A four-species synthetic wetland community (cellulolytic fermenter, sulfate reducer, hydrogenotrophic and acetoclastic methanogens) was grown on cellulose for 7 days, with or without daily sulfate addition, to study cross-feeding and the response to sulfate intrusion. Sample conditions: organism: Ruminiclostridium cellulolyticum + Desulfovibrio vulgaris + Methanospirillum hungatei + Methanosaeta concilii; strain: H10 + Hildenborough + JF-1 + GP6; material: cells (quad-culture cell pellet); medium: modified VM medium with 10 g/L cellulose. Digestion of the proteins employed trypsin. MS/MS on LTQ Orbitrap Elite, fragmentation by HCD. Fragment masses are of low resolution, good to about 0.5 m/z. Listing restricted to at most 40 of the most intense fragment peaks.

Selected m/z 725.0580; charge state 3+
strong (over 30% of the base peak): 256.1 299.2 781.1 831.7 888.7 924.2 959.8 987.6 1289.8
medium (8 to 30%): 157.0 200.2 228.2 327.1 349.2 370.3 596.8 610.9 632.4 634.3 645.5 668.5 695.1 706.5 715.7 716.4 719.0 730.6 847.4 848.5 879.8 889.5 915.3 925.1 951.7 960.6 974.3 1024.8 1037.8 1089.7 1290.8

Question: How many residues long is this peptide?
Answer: 21 residues in total.

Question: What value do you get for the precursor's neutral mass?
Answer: It is 2172.152 Da, since (m/z − 1.00728) × 3 gives that value.

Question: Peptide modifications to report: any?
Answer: None.

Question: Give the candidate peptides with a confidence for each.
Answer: VGVAANTTAVTVEIPRDAFNK (99%)

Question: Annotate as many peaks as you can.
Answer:
y7: 847.4
y9: 1089.7
y11: 1289.8
y11 2+: 645.5
y12 2+: 695.1
y13 2+: 730.6
y14 2+: 781.1
y15 2+: 831.7
y16 2+: 888.7
y17 2+: 924.2
y18 2+: 959.8
y20 2+: 1037.8
b2: 157.0
b3: 256.1
b4: 327.1
a3: 228.2
a4: 299.2
a5: 370.3
p-H2O 3+: 719.0
y7 iso1: 848.5
y11 iso1: 1290.8

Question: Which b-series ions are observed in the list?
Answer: b2, b3 and b4.

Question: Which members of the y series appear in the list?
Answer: y7, y9, y11, y12, y13, y14, y15, y16, y17, y18 and y20.

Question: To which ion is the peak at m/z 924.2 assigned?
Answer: The signal at m/z 924.2 is annotated y17 2+: the last 17 residues (ANTTAVTVEIPRDAFNK), charge 2+.

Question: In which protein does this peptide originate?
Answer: S-layer domain protein (Ccel_3019, B8I8X9, Ruminiclostridium cellulolyticum), residues 268 to 288.